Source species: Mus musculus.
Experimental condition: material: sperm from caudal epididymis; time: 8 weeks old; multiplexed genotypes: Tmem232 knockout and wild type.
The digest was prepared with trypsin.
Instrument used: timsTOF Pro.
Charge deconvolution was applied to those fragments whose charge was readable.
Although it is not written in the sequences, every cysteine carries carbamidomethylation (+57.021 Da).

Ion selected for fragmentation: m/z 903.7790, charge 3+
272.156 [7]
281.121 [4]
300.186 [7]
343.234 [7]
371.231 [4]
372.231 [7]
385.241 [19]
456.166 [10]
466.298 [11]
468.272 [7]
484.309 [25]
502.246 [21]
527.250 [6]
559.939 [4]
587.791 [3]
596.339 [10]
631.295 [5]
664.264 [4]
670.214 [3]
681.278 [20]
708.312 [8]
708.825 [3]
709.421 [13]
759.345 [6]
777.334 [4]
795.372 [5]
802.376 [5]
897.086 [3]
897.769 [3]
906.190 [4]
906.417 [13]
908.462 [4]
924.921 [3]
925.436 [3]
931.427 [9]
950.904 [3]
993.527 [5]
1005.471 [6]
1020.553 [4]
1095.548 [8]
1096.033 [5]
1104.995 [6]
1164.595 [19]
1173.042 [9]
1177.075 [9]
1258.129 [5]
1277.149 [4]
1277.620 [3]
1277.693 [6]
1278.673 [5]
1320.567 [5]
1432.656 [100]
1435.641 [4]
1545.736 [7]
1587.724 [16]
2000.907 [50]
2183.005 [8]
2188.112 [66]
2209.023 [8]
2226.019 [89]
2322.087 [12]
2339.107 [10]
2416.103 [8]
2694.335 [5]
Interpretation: VSAILPGAPDNELPSNEVFQEPEEK
Probability: 0.90
Modified residues: none | Elemental formula: C119H185N29O43 | Calculated monoisotopic mass: 2708.3181 Da | Error: -1.1 ppm | Bond coverage: 10 of 24 | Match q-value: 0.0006 | Order not shown by the fragments: V1-I4, P6-A8, P9-E12, P14-E17, P22-K25
Peak annotations: 1432.66 is y12 | 2226.02 is y20 | 2000.91 is y17 | 484.31 is b5 | 502.25 is y4 | 1164.60 is b12 | 385.24 is int SAIL | 709.42 is b8 | 906.42 is y7 | 2322.09 is y21-NH3 | 466.30 is b5-H2O | 2339.11 is y21 | 2209.02 is y20-NH3 | 708.31 is y12-NH3++ | 1545.74 is y13 | 343.23 is a4 | 1105.00 is y20-NH3++ | 1277.69 is b13 | 1005.47 is y8 | 759.35 is y6 | 631.30 is y5 | 371.23 is b4 | 897.77 is precursor-H2O+++